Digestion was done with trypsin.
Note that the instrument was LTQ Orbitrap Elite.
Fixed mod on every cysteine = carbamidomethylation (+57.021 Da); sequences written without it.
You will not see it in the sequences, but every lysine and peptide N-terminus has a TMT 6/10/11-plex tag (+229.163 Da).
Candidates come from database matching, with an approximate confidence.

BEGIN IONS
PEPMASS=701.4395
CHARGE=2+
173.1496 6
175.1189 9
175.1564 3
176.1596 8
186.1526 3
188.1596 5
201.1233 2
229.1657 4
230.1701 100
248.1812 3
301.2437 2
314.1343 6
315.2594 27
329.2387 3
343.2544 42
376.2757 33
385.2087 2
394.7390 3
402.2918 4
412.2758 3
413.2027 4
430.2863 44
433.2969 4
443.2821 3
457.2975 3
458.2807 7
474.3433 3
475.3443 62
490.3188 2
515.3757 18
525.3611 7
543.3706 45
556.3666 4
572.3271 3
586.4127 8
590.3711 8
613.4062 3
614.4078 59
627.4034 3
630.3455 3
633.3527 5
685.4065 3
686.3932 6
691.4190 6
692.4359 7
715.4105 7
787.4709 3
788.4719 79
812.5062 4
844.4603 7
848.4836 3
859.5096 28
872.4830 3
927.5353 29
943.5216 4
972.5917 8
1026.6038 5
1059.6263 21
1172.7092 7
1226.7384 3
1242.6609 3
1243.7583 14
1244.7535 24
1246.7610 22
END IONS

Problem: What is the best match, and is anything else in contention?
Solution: LSLAPTDVK (0.99)

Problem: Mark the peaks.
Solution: 230.17 -> tag ion; 788.47 -> y5; 475.34 -> y2; 614.41 -> b4; 543.37 -> b3; 430.29 -> b2; 343.25 -> b1; 376.28 -> y1; 927.54 -> b7; 859.51 -> y6; 315.26 -> a1; 1059.63 -> y8; 515.38 -> a3; 590.37 -> y3; 586.41 -> a4; 972.59 -> y7; 525.36 -> b3-H2O; 692.44 -> precursor-H2O 2+; 314.13 -> internal PTD; 691.42 -> y4; 1026.60 -> b8; 402.29 -> a2; 812.51 -> b6; 413.20 -> internal PTDV; 412.28 -> b2-H2O; 394.74 -> y5 2+; 201.12 -> internal SL

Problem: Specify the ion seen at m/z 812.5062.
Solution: The ion at m/z 812.5062 is b6, corresponding to the first 6 residues (LSLAPT), charge 1+.

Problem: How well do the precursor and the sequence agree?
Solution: Calc. m/z 701.4395, error 0.0 ppm.

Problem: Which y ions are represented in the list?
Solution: y1, y2, y3, y4, y5, y6, y7 and y8.

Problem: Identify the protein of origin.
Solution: Ataxin 2-like (Atxn2l, A0A0G2JYE0), residues 496 to 504; number of other genes with the same peptide: 1.